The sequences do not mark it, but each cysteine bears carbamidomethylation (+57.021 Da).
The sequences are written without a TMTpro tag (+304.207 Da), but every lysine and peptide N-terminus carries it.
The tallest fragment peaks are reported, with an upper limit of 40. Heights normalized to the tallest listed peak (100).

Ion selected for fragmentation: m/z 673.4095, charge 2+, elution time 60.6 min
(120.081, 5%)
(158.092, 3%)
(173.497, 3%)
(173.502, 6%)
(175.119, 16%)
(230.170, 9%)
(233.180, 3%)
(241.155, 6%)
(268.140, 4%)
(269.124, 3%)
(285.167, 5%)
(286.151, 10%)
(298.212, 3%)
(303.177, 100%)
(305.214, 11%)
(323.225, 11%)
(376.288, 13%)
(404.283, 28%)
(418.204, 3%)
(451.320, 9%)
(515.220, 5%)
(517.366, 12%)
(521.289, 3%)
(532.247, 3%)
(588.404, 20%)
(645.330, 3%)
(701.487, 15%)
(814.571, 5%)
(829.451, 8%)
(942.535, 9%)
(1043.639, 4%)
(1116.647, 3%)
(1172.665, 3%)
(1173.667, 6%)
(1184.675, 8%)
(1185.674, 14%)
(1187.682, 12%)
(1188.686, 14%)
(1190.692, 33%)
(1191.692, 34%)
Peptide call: VIALINDQR 99%
Modifications: only the fixed ones
Chemical formula: C53[13C]7H105N15[15N]2O17
Precursor error: -0.4 ppm
Explained intensity: 60%
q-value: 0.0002
Species: Rattus norvegicus
Precursor neutral mass: 1344.804 Da
Residues the ladder does not order: none
Assignments:
158.092	y1-NH3
175.119	y1
285.167	y2-H2O
286.151	y2-NH3
298.212	IAL internal
303.177	y2
305.214	tag ion
376.288	a1
404.283	b1
418.204	y3
515.220	y4-NH3
517.366	b2
532.247	y4
588.404	b3
645.330	y5
701.487	b4
814.571	b5
829.451	y7
942.535	y8
1043.639	b7

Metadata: Taxon: Rattus norvegicus. Conditions of this sample: material: whole brain. Peptides were produced with trypsin as the protease. Note that the data were acquired on Orbitrap Fusion with HCD fragmentation.